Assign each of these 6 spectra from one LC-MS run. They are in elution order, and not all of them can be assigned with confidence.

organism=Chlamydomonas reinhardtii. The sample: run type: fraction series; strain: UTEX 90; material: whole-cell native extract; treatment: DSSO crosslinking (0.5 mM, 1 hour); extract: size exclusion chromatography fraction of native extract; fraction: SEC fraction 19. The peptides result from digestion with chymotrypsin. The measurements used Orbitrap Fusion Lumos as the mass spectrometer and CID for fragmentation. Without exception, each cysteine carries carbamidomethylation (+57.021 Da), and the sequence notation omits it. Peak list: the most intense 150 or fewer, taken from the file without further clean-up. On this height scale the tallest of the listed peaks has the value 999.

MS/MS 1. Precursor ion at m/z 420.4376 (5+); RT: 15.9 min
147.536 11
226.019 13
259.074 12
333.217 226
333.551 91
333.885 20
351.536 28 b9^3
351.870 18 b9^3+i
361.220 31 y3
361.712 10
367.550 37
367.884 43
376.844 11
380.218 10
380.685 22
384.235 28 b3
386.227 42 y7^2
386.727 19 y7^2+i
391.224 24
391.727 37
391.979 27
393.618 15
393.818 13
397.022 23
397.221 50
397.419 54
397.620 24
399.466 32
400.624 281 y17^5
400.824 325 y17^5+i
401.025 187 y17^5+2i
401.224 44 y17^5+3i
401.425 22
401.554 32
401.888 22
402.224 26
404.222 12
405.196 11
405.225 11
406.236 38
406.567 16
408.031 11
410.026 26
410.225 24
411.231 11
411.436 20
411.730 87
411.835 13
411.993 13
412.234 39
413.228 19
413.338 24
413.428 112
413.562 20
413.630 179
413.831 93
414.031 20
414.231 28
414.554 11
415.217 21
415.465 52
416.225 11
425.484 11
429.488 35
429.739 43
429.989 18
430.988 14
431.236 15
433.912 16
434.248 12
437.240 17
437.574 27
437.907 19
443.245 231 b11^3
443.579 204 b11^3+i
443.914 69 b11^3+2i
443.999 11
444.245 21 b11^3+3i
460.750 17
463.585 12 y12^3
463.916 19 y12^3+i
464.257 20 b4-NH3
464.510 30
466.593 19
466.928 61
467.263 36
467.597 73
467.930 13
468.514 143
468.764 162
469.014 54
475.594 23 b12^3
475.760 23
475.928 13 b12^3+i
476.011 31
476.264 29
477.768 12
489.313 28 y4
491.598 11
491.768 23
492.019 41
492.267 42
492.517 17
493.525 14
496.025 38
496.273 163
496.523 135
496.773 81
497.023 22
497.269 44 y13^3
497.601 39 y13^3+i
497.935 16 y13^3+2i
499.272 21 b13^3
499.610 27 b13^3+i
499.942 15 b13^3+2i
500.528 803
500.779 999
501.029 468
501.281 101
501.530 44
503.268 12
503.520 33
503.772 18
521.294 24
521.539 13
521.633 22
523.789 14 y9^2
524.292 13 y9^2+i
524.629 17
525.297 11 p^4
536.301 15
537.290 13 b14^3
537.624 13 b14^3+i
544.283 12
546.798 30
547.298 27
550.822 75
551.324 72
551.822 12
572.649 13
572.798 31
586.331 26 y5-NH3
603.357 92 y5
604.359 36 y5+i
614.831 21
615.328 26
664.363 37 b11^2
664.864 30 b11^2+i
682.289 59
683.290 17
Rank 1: VQRPKTARDFQPANKRSV
Match confidence: 0.90
Modifications: none

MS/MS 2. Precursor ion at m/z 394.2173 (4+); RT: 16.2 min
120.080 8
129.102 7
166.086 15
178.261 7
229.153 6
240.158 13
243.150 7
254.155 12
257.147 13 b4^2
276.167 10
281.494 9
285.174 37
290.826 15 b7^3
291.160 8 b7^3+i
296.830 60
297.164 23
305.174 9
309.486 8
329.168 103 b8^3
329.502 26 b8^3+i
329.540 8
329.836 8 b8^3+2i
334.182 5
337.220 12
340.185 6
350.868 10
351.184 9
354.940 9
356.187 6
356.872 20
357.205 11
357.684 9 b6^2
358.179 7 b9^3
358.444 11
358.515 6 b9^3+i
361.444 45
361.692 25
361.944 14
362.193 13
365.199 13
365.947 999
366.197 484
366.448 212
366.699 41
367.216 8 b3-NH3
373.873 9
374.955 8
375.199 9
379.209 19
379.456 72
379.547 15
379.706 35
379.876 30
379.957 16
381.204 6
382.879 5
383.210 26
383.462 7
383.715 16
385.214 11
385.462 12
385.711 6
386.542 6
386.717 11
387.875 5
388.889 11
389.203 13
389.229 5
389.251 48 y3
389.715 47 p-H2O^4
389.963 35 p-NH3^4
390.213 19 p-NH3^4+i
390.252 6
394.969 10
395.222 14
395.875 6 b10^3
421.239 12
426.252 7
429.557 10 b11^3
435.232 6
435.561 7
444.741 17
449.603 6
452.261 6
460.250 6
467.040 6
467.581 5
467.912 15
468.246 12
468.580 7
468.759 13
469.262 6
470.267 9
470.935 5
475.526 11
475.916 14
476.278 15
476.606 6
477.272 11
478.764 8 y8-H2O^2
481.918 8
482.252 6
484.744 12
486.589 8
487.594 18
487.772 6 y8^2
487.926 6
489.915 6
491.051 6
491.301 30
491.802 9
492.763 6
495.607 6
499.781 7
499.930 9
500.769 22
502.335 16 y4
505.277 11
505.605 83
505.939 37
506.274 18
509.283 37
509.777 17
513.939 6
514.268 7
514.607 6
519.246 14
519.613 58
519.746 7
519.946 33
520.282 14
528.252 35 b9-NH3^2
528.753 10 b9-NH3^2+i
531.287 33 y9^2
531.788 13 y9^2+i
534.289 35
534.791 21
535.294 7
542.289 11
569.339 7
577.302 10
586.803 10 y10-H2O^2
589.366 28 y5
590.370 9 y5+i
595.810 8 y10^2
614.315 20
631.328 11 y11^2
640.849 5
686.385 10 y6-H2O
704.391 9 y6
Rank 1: RRAESNRDSLTRL
Match confidence: 0.90
Modifications: none

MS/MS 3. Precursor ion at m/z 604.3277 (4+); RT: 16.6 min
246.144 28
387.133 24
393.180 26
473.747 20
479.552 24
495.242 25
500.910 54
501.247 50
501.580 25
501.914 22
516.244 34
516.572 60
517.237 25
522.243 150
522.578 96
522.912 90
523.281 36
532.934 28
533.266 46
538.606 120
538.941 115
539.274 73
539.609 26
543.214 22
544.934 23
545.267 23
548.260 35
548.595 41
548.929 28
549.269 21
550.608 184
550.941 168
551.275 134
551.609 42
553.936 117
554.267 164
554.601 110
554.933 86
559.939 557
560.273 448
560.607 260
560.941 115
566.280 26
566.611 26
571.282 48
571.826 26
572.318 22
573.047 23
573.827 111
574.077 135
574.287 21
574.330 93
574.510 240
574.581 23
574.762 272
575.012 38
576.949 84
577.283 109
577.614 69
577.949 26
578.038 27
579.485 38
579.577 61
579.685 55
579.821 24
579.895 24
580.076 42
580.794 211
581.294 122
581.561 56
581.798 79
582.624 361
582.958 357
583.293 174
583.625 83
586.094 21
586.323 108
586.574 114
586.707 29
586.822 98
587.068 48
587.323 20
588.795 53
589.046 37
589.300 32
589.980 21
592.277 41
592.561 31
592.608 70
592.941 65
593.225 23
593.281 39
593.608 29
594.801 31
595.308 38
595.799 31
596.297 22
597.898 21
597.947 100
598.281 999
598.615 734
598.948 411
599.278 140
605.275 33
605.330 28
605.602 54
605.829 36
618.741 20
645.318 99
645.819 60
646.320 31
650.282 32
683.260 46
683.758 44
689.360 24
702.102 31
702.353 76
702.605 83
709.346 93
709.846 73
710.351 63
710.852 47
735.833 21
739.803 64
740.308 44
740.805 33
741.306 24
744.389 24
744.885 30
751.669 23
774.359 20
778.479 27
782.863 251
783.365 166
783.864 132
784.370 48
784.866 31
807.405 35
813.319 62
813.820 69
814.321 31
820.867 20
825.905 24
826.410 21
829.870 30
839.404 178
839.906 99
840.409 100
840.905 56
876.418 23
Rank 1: no peptide assigned

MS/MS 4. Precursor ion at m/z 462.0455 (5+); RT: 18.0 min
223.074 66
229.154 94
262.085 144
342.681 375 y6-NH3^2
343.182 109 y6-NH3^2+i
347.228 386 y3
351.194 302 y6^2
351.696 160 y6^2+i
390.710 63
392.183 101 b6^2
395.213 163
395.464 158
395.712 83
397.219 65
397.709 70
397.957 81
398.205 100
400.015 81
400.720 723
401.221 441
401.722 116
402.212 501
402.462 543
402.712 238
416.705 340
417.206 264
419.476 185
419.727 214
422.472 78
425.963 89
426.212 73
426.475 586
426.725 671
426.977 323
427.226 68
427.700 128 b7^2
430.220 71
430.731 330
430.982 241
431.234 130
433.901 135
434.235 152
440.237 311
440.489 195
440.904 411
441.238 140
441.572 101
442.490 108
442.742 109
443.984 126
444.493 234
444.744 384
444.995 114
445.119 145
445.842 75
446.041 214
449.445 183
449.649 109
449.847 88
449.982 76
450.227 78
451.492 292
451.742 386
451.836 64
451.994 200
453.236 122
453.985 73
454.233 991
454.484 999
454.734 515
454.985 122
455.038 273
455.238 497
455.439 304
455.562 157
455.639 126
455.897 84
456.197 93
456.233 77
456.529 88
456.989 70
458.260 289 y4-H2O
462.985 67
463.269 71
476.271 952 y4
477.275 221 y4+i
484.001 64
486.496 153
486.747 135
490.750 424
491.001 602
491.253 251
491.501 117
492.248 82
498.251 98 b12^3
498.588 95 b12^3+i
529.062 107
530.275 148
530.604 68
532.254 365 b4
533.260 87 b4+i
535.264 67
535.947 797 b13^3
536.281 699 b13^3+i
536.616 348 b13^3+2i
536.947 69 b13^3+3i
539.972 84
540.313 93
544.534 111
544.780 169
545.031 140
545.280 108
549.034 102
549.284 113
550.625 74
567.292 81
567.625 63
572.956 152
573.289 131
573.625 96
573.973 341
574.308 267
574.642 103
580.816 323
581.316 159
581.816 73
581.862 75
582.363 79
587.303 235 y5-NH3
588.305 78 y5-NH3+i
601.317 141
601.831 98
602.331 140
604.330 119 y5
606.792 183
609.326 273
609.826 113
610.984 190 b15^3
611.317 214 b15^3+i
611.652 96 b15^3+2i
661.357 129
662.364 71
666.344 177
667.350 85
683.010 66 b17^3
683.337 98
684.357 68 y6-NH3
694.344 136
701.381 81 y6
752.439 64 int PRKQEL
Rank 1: RM[Oxidation]IDNHAPRKQELPQESKL
Match confidence: 0.98
Modifications: oxidation on M2

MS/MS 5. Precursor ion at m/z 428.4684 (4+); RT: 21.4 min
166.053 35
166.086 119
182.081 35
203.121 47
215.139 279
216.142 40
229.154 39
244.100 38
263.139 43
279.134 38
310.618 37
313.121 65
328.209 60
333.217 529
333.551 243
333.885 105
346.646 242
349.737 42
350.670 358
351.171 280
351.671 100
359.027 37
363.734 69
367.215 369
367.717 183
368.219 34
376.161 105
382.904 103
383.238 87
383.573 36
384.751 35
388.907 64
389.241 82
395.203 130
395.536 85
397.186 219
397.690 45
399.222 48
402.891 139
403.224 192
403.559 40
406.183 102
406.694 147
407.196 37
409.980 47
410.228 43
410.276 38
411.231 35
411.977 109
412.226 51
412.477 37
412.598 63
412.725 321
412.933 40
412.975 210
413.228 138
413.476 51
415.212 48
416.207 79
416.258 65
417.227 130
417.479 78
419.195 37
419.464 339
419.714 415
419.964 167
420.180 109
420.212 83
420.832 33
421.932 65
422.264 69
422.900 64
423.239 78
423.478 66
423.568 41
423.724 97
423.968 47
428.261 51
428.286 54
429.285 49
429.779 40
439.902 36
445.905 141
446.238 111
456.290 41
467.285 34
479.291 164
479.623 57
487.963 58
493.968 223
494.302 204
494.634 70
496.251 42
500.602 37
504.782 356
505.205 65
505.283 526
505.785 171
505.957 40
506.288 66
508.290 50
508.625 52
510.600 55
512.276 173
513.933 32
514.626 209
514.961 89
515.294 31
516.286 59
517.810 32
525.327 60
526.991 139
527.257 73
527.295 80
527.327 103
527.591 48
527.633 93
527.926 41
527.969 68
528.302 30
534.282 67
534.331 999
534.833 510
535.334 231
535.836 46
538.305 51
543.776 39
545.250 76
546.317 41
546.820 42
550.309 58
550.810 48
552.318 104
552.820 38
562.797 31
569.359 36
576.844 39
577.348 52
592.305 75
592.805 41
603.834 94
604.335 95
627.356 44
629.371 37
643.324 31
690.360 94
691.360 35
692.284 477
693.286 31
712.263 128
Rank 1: unidentified

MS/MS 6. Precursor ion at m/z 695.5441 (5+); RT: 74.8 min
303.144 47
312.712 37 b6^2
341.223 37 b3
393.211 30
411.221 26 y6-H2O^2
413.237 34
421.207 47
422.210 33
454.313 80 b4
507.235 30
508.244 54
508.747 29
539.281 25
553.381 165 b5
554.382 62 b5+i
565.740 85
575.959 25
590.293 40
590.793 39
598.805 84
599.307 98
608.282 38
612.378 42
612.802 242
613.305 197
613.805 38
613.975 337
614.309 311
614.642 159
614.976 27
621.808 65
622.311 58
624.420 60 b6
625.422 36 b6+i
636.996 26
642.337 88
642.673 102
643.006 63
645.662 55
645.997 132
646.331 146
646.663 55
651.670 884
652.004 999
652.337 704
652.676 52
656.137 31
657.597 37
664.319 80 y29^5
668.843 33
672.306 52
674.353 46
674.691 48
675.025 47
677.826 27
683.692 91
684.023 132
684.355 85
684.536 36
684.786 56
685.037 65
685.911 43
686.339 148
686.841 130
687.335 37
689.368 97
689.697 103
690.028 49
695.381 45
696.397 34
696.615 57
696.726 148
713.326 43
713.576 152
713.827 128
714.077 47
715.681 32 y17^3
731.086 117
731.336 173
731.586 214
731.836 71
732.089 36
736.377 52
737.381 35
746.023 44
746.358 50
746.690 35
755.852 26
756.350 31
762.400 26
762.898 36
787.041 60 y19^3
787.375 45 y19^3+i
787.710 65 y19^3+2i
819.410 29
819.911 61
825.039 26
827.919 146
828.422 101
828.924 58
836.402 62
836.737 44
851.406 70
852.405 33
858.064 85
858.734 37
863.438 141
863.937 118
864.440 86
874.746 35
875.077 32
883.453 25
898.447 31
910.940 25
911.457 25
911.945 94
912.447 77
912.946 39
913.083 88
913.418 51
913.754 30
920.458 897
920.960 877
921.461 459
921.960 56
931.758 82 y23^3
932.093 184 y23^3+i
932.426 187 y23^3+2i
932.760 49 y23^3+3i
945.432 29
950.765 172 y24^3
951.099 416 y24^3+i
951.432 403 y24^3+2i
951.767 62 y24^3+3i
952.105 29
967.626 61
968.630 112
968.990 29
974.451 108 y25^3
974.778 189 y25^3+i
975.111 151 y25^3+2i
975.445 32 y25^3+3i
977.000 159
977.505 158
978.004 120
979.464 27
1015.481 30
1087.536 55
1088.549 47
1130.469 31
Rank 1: RLAIVAGGDDFDVVDVNYQEQKSDREKYPF
Match confidence: 0.40